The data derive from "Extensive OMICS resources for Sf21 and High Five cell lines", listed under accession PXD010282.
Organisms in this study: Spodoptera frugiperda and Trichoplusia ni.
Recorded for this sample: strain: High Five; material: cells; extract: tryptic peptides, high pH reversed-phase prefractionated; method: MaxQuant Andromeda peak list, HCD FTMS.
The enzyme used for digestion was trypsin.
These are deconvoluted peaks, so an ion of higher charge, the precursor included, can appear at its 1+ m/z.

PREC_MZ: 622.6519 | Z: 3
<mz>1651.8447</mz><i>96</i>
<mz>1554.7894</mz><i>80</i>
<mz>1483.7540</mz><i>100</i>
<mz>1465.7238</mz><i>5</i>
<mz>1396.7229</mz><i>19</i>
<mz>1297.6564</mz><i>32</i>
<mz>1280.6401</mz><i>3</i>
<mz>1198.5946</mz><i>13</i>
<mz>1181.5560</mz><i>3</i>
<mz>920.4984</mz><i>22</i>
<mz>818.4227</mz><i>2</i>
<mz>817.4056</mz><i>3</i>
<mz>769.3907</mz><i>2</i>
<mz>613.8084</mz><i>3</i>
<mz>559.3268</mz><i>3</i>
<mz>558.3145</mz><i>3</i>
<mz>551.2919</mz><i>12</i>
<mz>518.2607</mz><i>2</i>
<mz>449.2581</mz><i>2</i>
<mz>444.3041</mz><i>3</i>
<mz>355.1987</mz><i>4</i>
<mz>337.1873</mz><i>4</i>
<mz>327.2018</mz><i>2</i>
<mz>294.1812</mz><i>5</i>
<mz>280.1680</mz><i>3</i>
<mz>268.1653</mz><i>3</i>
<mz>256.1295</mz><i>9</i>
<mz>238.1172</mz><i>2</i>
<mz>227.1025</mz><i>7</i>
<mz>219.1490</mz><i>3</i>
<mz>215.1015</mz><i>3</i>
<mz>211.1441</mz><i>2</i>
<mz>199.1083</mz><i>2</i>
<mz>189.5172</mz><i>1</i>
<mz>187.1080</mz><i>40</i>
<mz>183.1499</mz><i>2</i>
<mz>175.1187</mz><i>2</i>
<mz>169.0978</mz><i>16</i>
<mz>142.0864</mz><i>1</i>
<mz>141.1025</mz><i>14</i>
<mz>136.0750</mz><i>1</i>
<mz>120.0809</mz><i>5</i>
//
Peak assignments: {"120.0809": "imm(F)", "136.0750": "imm(Y)", "141.1025": "int(PA-28)", "169.0978": "int(PA)", "175.1187": "y1", "187.1080": "a2", "215.1015": "b2", "238.1172": "int(PAS-18)", "256.1295": "int(PAS)", "268.1653": "int(VPA)", "280.1680": "y4^2", "355.1987": "int(VPAS)", "444.3041": "y3", "518.2607": "y8^2", "559.3268": "y4", "769.3907": "y13-17^2", "920.4984": "y7", "1181.5560": "y9-17", "1198.5946": "y9", "1280.6401": "y10-17", "1297.6564": "y10", "1396.7229": "y11", "1465.7238": "y12-18", "1483.7540": "y12", "1554.7894": "y13", "1651.8447": "y14"}
Peptide matches:
1. DVPASVVYDFVDDRLR (very strong)
Elemental formula: C83H128N22O27
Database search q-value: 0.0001
Protein: Germinal-center associated nuclear protein (LOC113504449, A0A7E5WP52)
Organism: Trichoplusia ni